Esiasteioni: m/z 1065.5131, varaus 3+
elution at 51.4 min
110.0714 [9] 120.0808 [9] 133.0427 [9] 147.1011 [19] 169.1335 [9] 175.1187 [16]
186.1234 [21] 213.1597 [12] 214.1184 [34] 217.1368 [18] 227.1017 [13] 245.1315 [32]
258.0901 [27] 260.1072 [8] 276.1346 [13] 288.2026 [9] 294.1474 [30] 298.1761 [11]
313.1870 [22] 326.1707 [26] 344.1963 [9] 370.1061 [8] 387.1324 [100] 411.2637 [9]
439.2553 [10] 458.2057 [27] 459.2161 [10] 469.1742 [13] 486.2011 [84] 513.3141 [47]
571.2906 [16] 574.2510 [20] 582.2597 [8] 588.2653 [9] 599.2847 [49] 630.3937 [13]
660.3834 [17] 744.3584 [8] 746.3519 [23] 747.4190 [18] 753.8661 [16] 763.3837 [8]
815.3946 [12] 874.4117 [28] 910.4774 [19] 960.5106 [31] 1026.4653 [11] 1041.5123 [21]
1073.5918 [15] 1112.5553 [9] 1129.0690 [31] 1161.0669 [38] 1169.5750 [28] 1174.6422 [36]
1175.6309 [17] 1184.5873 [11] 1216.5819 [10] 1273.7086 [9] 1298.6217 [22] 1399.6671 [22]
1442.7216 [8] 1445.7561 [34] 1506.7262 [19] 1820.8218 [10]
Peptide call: C(+57.02)PEVLFQPSLIGM(+15.99)EAPGIHETTYNSIM(+15.99)K [highly likely, 90%]
PTMs: carbamidomethylation on C1, oxidation on M13 and oxidation on M27
Calculated monoisotopic mass: 3193.5134 Da
Error: +1.3 ppm
Share of listed intensity explained: 43%
Backbone bonds with an ion: 8 of 27
Protein match: Actin-7 (ACT7, P53492)
Species: Arabidopsis thaliana
Observed mass: 3193.517 Da
Assigned peaks:
110.0714 [9][imm H] 120.0808 [9][imm F] 133.0427 [9][a1] 147.1011 [19][?] 169.1335 [9][?] 175.1187 [16][?]
186.1234 [21][?] 213.1597 [12][?] 214.1184 [34][?] 217.1368 [18][?] 227.1017 [13][?] 245.1315 [32][?]
258.0901 [27][b2] 260.1072 [8][?] 276.1346 [13][?] 288.2026 [9][?] 294.1474 [30][y2] 298.1761 [11][internal PSL]
313.1870 [22][?] 326.1707 [26][internal PEV] 344.1963 [9][?] 370.1061 [8][?] 387.1324 [100][b3] 411.2637 [9][?]
439.2553 [10][internal PEVL] 458.2057 [27][a4] 459.2161 [10][?] 469.1742 [13][?] 486.2011 [84][b4] 513.3141 [47][?]
571.2906 [16][a5] 574.2510 [20][?] 582.2597 [8][?] 588.2653 [9][?] 599.2847 [49][b5] 630.3937 [13][?]
660.3834 [17][?] 744.3584 [8][?] 746.3519 [23][b6] 747.4190 [18][?] 753.8661 [16][y13²⁺] 763.3837 [8][?]
815.3946 [12][?] 874.4117 [28][b7] 910.4774 [19][?] 960.5106 [31][?] 1026.4653 [11][?] 1041.5123 [21][?]
1073.5918 [15][?] 1112.5553 [9][?] 1129.0690 [31][?] 1161.0669 [38][y21²⁺] 1169.5750 [28][?] 1174.6422 [36][?]
1175.6309 [17][?] 1184.5873 [11][?] 1216.5819 [10][y22-NH3²⁺] 1273.7086 [9][?] 1298.6217 [22][y23²⁺] 1399.6671 [22][?]
1442.7216 [8][y13-CH4SO] 1445.7561 [34][?] 1506.7262 [19][y13] 1820.8218 [10][?]

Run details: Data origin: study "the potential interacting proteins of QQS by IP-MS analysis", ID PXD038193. The sample comes from Arabidopsis thaliana. Experimental condition: material: anthers; time: flower stage 12-15; genotype: QQS overexpression (35S:QQS-GFP); extract: anti-GFP immunoprecipitation. Proteolysis: trypsin. Instrument: LTQ; fragmentation: HCD.